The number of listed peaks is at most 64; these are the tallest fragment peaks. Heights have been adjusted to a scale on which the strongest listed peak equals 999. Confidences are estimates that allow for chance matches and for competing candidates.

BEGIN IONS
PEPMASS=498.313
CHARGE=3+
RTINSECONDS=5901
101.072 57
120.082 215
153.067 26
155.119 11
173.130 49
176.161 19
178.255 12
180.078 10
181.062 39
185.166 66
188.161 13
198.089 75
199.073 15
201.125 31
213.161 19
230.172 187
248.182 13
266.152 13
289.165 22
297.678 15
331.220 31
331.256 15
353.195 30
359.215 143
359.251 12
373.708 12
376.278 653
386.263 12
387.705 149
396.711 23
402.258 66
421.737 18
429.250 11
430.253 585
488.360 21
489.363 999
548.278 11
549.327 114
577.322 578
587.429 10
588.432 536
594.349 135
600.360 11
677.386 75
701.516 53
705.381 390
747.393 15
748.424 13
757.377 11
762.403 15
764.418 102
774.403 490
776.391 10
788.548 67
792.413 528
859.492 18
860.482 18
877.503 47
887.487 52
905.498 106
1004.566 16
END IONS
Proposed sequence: (+229.16)-EAFQSLVLK(+229.16) (99%)
Formula: C64[13C]8H119N13[15N]2O18 | Theoretical neutral mass: 1491.9067 Da | Intensity explained: 88% | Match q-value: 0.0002 | Protein's organism: Desulfitobacterium hafniense | Measured neutral mass: 1491.917 Da
Fragment matches: 101.07 = Q immonium, 120.08 = F immonium, 173.13 = SL-CO internal, 185.17 = LV-CO internal, 201.13 = SL internal, 213.16 = LV internal, 230.17 = intact tag, 331.22 = a1, 359.22 = b1, 359.25 = y1-NH3, 376.28 = y1, 386.26 = y5-NH3++, 402.26 = a2, 430.25 = b2, 489.36 = y2, 549.33 = a3, 577.32 = b3, 588.43 = y3, 677.39 = a4, 701.52 = y4, 705.38 = b4, 764.42 = a5, 774.40 = b5-H2O, 788.55 = y5, 792.41 = b5, 877.50 = a6, 887.49 = b6-H2O, 905.50 = b6, 1004.57 = b7

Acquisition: The sample analysed here came from Desulfitobacterium hafniense DCB-2. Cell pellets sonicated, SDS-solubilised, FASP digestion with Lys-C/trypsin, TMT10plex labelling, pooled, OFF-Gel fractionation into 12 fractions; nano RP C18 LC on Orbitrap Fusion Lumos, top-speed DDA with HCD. Protease for the digest: trypsin. The instrument was Orbitrap Fusion Lumos, and the fragmentation method was HCD.